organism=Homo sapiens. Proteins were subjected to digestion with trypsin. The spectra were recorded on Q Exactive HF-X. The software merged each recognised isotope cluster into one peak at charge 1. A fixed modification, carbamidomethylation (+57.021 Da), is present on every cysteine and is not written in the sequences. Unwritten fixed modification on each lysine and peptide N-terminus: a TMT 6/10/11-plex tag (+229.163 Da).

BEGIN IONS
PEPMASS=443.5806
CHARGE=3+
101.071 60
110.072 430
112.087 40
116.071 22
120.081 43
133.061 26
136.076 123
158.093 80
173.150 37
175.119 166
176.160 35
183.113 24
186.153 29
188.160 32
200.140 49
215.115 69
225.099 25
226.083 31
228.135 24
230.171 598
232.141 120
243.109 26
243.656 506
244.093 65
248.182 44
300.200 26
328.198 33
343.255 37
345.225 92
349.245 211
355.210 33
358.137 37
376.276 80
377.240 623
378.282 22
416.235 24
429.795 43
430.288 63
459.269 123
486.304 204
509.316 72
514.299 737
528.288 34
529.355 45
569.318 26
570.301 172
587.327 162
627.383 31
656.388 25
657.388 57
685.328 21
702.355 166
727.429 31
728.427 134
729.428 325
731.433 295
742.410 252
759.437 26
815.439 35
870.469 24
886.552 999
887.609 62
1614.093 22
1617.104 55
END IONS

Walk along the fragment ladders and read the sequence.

The precursor sits at m/z 443.5806 with charge 3+, so the neutral mass is 1327.720 Da.

y series, C-terminal residue first, counted from water plus a proton (19.018):
y1 175.119: +156.101 = R
y2 232.141: +57.022 = G
y3 345.225: +113.084 = L/I
y4 459.269: +114.044 = N
y5 587.327: +128.058 = Q
y6 702.355: +115.028 = D
y7 815.439: +113.084 = L/I
From the final y ion to the whole peptide (MH+): 513.29 = a gap (could be F + H, after taking off the terminal +229.16, in either order)

Start at 1.007 (a proton) and follow the b series from the N-terminus:
b1 377.240: +376.233 = F with the terminal +229.16
b2 514.299: +137.059 = H
b3 627.383: +113.084 = L/I
b4 742.410: +115.027 = D
b5 870.469: +128.059 = Q

Peptide matched to the spectrum: FHLDQNIGR, computed mass 1327.720 Da. Note that the steps do not separate L from I.

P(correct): 0.99
Peaks accounted for: y1 175.119 | y2 232.141 | y3 345.225 | y4 459.269 | y5 587.327 | y6 702.355 | y7 815.439 | b1 377.240 | b2 514.299 | b3 627.383 | b4 742.410 | b5 870.469 | y1-17 158.093 | y2-17 215.115 | y3-17 328.198 | y5-17 570.301 | y6-17 685.328 | a1 349.245 | a2 486.304 | NI-28 internal 200.140 | NI internal 228.135 | QN internal 243.109 | DQ internal 244.093 | DQN internal 358.137 | Q immonium 101.071 | H immonium 110.072 | R-17 immonium 112.087 | F immonium 120.081 | cleaved tag 230.171